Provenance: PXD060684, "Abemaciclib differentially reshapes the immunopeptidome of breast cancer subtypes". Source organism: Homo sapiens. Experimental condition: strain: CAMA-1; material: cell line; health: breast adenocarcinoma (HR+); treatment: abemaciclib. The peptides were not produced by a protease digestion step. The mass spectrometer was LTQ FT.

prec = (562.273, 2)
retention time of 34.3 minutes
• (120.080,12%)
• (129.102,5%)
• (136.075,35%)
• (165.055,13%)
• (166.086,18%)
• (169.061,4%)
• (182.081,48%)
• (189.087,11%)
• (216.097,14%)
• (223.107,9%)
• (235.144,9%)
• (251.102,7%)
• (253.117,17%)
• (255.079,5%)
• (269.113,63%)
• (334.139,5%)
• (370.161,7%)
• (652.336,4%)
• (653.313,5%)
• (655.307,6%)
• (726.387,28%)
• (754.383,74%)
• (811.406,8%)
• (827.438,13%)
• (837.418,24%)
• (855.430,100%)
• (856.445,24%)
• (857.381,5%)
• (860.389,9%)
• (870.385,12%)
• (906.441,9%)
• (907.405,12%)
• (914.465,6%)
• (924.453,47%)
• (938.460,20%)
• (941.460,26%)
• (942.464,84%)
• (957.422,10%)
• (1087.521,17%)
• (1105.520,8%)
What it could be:
  GQERPSVTSY (99%)
Modified residues: none; Molecular formula: C47H74N14O18; Calculated mass: 1122.5306 Da; Intensity explained: 69%; Backbone bonds with an ion: 5 of 9; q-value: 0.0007; Protein match: Anaphase-promoting complex subunit 7 (ANAPC7, Q9UJX3); Protein positions: 149-158; Taxon: Homo sapiens; Measured neutral mass: 1122.531 Da
Peak annotations: 182.081 -> y1 +Y; 269.113 -> y2 +S; 370.161 -> y3 +T; 653.313 -> y6 +PSV; 938.460 -> y8 +ER; 754.383 -> b7; 855.430 -> b8 +T; 942.464 -> b9 +S; 251.102 -> y2-H2O; 169.061 -> b2-NH3; 837.418 -> b8-H2O; 924.453 -> b9-H2O; 726.387 -> a7; 827.438 -> a8; 914.465 -> a9; 189.087 -> int. TS; 136.075 -> Y immonium